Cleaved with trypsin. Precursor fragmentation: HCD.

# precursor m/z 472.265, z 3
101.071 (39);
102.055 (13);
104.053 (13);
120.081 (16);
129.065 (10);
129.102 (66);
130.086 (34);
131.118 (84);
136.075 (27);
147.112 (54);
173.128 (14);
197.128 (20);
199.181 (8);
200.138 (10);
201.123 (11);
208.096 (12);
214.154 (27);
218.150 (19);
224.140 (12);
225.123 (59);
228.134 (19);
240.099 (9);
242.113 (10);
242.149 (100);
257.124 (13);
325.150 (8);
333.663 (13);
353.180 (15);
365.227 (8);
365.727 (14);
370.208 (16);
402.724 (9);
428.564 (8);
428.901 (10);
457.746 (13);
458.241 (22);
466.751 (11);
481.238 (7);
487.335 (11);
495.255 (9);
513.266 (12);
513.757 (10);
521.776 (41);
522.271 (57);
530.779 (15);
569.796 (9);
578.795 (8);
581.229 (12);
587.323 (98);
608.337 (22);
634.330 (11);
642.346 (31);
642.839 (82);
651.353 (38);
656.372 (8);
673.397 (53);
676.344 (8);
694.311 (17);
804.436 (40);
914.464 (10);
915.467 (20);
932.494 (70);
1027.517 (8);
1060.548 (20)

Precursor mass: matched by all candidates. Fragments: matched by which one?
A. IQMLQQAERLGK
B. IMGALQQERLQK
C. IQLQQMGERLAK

Candidate C. Series b and y, matched ions: 5 for A, 4 for B and 13 for C.

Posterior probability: 0.99
Matched peaks:
- 101.071: imm Q
- 102.055: imm E
- 104.053: imm M
- 129.102: y1-H2O
- 130.086: y1-NH3
- 147.112: y1
- 200.138: y2-H2O
- 201.123: y2-NH3
- 214.154: a2
- 218.150: y2
- 224.140: b2-H2O
- 225.123: b2-NH3
- 242.149: b2
- 257.124: int(QQ)
- 370.208: int(QLQ)
- 402.724: y7++
- 457.746: y8-H2O++
- 458.241: y8-NH3++
- 466.751: y8++
- 487.335: y4
- 521.776: y9-H2O++
- 522.271: y9-NH3++
- 530.779: y9++
- 587.323: y10++
- 642.346: y11-H2O++
- 642.839: y11-NH3++
- 651.353: y11++
- 656.372: y6-NH3
- 673.397: y6
- 804.436: y7
- 915.467: y8-NH3
- 932.494: y8
- 1060.548: y9
Looks chimeric with: AEHDQLLLNYAK/3 at m/z 472.25, with y4 495.255, b5 581.229, y5 608.337, b6 694.311